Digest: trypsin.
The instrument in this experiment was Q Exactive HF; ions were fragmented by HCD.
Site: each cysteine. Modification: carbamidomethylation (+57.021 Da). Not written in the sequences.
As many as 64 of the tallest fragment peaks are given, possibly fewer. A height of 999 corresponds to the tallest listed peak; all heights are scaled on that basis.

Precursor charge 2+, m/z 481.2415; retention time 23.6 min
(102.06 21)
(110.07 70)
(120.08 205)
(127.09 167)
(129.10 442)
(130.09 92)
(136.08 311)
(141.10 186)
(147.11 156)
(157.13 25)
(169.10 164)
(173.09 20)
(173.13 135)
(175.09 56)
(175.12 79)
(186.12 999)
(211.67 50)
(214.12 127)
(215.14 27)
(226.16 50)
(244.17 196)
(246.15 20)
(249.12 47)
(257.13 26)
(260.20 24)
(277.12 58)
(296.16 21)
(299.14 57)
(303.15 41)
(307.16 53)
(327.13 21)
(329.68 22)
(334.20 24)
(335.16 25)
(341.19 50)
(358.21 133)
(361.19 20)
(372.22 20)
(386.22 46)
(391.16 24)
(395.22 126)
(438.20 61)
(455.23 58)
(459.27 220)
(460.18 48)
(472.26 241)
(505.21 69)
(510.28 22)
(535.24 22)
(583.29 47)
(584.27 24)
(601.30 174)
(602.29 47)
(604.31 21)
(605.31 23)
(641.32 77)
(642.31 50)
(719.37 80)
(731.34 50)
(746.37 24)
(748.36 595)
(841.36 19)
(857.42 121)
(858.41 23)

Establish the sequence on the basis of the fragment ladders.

Converting the precursor at m/z 481.2415 (2+) to neutral mass gives 960.468 Da.

Reading the y ions from the C-terminus, with water plus a proton (19.018) as the start:
y1 147.11: +128.09 = K
y2 244.17: +97.06 = P
y3 358.21: +114.04 = N
y4 472.26: +114.05 = N
y5 601.30: +129.04 = E
y6 748.36: +147.06 = F
Spacing between the final y ion and MH+: 213.12 = a gap, perhaps G + R, or N + V

b ladder, read from the N-terminal end, beginning with a proton (1.007):
b2 214.12: +213.11 = a gap, perhaps G + R, or N + V
b3 361.19: +147.07 = F

What the steps support is {213.11}FENNPK; they leave the rest open.

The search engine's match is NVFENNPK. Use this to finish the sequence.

213.11 = NV (calculated 213.111)
Its calculated mass is 960.466 Da, and the precursor gives 960.468.

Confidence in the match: secure
Identified fragments: 147.11 = y1, 244.17 = y2, 358.21 = y3, 472.26 = y4, 601.30 = y5, 748.36 = y6, 214.12 = b2, 361.19 = b3, 129.10 = y1-H2O, 130.09 = y1-NH3, 226.16 = y2-H2O, 341.19 = y3-NH3, 455.23 = y4-NH3, 583.29 = y5-H2O, 731.34 = y6-NH3, 186.12 = a2, 249.12 = FE-CO internal, 277.12 = FE internal, 391.16 = FEN internal, 505.21 = FENN internal, 102.06 = immonium E, 120.08 = immonium F